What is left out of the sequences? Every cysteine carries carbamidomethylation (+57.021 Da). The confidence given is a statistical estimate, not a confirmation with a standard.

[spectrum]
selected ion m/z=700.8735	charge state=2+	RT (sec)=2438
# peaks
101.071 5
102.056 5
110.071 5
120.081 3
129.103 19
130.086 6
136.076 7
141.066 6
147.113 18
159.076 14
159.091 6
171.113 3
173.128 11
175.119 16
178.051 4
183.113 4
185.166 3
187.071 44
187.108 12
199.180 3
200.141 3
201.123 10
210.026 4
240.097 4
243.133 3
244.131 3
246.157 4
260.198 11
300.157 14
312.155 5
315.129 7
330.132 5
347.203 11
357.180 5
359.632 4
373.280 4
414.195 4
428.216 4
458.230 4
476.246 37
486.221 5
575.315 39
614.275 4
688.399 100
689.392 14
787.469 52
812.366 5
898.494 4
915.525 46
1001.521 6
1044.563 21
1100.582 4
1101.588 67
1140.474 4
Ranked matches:
* GELGEQVLVETAR, probability 99%
Mods: none
Chemical formula: C59H101N17O22
Calculated monoisotopic mass: 1399.7307 Da
Matched intensity: 73%
Bonds covered: 11 of 12
Protein's organism: Amycolatopsis mediterranei
Order not shown by the fragments: G1-E2
Fragment matches: y1 at 175.119, y2 at 246.157, y3 at 347.203, y4 at 476.246, y5 at 575.315, y6 at 688.399, y7 at 787.469, y8 at 915.525, y9 at 1044.563, y10 at 1101.588, b2 at 187.071, b3 at 300.157, b4 at 357.180, b5 at 486.221, b6 at 614.275, y4-H2O at 458.230, y8-NH3 at 898.494, a2 at 159.076, int(LG) at 171.113, int(EL) at 243.133, int(GEQ) at 315.129, int(GEQV) at 414.195, int(LGEQ) at 428.216, Imm-Q at 101.071, Imm-E at 102.056

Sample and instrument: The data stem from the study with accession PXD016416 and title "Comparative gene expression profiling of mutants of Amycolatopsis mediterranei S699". This sample is of Amycolatopsis mediterranei S699 origin. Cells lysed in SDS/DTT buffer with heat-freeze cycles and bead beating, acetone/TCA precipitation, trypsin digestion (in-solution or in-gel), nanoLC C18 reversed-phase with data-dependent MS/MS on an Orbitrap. Sample conditions: material: cells. The sample was digested using trypsin. Note that the instrument was Q Exactive.